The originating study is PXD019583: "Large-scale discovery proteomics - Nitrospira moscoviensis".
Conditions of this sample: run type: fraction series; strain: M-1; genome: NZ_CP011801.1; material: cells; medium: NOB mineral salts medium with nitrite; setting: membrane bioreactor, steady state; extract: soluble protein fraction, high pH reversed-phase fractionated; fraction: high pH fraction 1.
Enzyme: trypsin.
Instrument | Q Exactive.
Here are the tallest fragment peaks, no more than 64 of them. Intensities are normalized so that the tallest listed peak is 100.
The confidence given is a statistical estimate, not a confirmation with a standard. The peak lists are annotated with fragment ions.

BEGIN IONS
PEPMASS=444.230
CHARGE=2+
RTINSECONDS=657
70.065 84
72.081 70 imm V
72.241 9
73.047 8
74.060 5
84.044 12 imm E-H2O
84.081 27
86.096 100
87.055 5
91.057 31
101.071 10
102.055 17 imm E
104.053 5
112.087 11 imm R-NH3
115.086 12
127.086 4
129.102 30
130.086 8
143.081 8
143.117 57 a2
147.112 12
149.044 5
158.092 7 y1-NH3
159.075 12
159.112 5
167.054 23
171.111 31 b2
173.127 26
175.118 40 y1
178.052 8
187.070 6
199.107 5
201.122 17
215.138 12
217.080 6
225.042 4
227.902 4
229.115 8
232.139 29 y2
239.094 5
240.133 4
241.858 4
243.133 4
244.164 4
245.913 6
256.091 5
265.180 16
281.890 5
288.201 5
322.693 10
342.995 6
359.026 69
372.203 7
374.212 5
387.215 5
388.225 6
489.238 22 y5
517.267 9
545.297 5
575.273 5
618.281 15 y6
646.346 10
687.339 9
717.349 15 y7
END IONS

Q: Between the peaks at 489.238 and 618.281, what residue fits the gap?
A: The match is glutamate (E): gap 129.043, residue mass 129.043.

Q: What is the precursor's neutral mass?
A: Using (m/z − 1.00728) × 2, the mass is 886.445 Da.

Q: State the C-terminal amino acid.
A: Arginine, written R.

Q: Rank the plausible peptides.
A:
* AVVEAADGR - secure, 98%

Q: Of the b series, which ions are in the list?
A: b2.

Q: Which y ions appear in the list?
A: y1, y2, y5, y6 and y7.

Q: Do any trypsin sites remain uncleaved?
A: Zero.

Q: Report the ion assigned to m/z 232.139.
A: The signal at m/z 232.139 is annotated y2: the last 2 residues (GR), charge 1+.